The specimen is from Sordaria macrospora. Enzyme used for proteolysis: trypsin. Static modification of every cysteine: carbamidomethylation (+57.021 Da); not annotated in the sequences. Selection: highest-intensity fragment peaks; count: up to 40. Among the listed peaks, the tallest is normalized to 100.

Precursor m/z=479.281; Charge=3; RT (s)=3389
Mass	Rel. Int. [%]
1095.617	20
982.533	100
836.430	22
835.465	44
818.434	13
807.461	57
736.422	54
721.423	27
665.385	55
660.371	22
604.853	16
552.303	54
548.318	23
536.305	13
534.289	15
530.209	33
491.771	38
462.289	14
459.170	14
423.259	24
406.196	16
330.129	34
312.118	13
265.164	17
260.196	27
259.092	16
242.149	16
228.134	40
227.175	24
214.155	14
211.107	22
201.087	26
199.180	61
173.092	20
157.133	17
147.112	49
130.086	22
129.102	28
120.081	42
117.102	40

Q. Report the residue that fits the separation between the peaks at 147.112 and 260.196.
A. The interval measures 113.084 and matches leucine or isoleucine (L/I), residue mass 113.084.

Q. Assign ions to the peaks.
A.
y1 +K: 147.11
y2 +L: 260.20
y4 +EF: 536.31
y6 +GK: 721.42
y7 +N: 835.47
y8 +F: 982.53
y8²⁺: 491.77
y9 +I: 1095.62
y9²⁺: 548.32
y10²⁺ +L: 604.85
b2 +VQ: 228.13
y1-H2O: 129.10
y1-NH3: 130.09
y7-NH3: 818.43
y11-NH3²⁺: 660.37
b2-NH3: 211.11
int(LI-CO): 199.18
int(QL-CO): 214.16
int(LI): 227.18
int(QL): 242.15
imm(F): 120.08

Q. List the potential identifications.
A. {"VQLIFNGKEFLK": "99%"}
Likely interfering peptide: AEEEAVAAIEYIK, charge 3, m/z 479.25; its peaks: b2 201.09, b3 330.13, y3 423.26, b4 459.17, b5 530.21, y4 552.30, y5 665.39, y6 736.42, y7 807.46